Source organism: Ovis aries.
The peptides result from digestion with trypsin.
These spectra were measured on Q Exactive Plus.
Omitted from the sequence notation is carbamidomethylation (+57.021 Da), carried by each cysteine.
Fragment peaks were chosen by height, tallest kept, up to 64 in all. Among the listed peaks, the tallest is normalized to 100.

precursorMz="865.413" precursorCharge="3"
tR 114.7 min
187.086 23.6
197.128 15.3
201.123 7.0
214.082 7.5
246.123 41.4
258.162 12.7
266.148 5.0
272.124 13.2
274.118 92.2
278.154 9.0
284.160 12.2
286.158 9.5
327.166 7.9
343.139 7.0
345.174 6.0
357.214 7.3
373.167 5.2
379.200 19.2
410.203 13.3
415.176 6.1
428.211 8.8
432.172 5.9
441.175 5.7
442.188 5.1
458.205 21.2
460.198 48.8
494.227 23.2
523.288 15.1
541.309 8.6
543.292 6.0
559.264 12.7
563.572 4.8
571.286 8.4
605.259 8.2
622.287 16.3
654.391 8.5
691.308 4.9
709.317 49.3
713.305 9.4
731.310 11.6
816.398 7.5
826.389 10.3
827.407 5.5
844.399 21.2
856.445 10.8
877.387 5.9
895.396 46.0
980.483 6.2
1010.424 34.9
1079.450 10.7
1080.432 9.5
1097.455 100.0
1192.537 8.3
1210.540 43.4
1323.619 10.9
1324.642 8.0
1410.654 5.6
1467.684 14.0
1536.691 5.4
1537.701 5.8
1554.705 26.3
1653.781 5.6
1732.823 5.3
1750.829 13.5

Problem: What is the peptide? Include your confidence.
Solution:
#1 SWWVGDIPVSGSLLSDWSQDTMK, very high, 99%

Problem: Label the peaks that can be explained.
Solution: 1097.46 = y9, 274.12 = b2, 709.32 = y6, 460.20 = b3, 895.40 = y7, 1210.54 = y10, 246.12 = a2, 1010.42 = y8, 1554.71 = y14, 494.23 = y4, 458.21 = WVGD internal, 844.40 = b7, 379.20 = y3, 622.29 = y5, 197.13 = PV internal, 1467.68 = y13, 1750.83 = y16, 272.12 = VGD internal, 559.26 = b4, 284.16 = PVS internal, 731.31 = b6, 1323.62 = y11, 1079.45 = y9-H2O, 826.39 = b7-H2O, 1080.43 = y9-NH3, 713.31 = b6-H2O, 278.15 = y2, 428.21 = PVSGS internal, 1192.54 = y10-H2O, 605.26 = y5-NH3, 816.40 = a7, 201.12 = SL internal, 345.17 = SGSL internal, 432.17 = SQDT internal, 877.39 = y7-H2O, 1537.70 = y14-H2O isotope, 1653.78 = y15, 1410.65 = y12, 1536.69 = y14-H2O, 1732.82 = y16-H2O, 373.17 = WW internal, 442.19 = b3-H2O, 266.15 = PVS-H2O internal, 691.31 = y6-H2O